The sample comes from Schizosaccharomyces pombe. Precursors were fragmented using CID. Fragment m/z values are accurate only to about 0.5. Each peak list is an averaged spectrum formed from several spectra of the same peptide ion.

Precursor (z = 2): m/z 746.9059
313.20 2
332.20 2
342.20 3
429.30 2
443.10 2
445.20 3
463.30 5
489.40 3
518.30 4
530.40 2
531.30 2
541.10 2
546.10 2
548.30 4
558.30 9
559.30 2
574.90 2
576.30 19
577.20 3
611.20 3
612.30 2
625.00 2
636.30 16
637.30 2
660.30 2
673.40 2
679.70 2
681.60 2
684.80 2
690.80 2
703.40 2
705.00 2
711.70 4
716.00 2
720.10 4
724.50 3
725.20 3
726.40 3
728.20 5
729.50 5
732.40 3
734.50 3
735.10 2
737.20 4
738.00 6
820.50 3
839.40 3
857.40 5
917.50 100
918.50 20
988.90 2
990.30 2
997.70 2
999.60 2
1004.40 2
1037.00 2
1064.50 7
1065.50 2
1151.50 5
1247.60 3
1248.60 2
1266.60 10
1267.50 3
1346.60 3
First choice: LLDSFPAIFQDVK (prob. 0.99)
Mods: none | Protein's organism: Schizosaccharomyces pombe
Fragment ions: y5+ at 636.30; y7+ at 820.50; y8+ at 917.50; y9+ at 1064.50; y10+ at 1151.50; y11+ at 1266.60; b3+ at 342.20; b5+ at 576.30; b8+ at 857.40; b11+ at 1247.60; b12+ at 1346.60; y6-NH3+ at 732.40; b5-H2O+ at 558.30; b7-H2O+ at 726.40; b8-H2O+ at 839.40; a5+ at 548.30; p-H2O++ at 738.00; b5-H2O+ isotope at 559.30; b5+ isotope at 577.20; y5+ isotope at 637.30; y8+ isotope at 918.50; y9+ isotope at 1065.50; y11+ isotope at 1267.50